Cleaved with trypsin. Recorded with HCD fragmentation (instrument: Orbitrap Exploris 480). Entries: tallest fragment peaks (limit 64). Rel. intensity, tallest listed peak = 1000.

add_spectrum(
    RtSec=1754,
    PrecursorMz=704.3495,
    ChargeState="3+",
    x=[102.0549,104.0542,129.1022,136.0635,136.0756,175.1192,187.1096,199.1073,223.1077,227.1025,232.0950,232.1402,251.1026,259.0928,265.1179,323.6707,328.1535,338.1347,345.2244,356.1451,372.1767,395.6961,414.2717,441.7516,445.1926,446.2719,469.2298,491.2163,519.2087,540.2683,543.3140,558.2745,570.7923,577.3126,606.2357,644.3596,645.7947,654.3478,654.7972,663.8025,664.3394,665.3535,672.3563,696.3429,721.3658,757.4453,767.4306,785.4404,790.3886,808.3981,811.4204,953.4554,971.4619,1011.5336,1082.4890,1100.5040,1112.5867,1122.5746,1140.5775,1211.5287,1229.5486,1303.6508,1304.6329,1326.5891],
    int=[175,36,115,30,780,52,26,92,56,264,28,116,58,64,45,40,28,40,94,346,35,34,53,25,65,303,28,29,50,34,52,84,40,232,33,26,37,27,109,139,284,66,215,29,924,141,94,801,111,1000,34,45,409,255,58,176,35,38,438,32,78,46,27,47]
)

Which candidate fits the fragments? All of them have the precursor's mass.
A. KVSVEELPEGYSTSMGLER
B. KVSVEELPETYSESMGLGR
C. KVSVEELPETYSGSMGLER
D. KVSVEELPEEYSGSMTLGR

Answer: D, KVSVEELPEEYSGSMTLGR.

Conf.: 0.99
Peak assignments: {"E immonium": 102.05, "M immonium": 104.05, "Y immonium": 136.08, "y(1)": 175.12, "internal VS": 187.11, "internal PE-28": 199.11, "internal YS-28": 223.11, "internal PE": 227.10, "internal SGS": 232.10, "y(2)": 232.14, "internal YS": 251.10, "internal EE": 259.09, "y(6)-18(2+)": 323.67, "internal PEE-18": 338.13, "y(3)": 345.22, "internal PEE": 356.15, "internal EEL": 372.18, "y(8)-18(2+)": 395.70, "b(4)": 414.27, "b(8)(2+)": 441.75, "internal SVEE": 445.19, "y(4)": 446.27, "internal EELP": 469.23, "internal PEEY": 519.21, "b(5)": 543.31, "b(10)(2+)": 570.79, "y(5)": 577.31, "a(6)": 644.36, "b(6)-18": 654.35, "y(12)-18(2+)": 654.80, "y(12)(2+)": 663.80, "y(6)": 664.34, "b(6)": 672.36, "y(7)": 721.37, "a(7)": 757.45, "b(7)-18": 767.43, "b(7)": 785.44, "y(8)-18": 790.39, "y(8)": 808.40, "y(9)-18": 953.46, "y(9)": 971.46, "b(9)": 1011.53, "y(10)-18": 1082.49, "y(10)": 1100.50, "a(10)": 1112.59, "b(10)-18": 1122.57, "b(10)": 1140.58, "y(11)-18": 1211.53, "y(11)": 1229.55, "b(11)": 1303.65, "y(12)": 1326.59}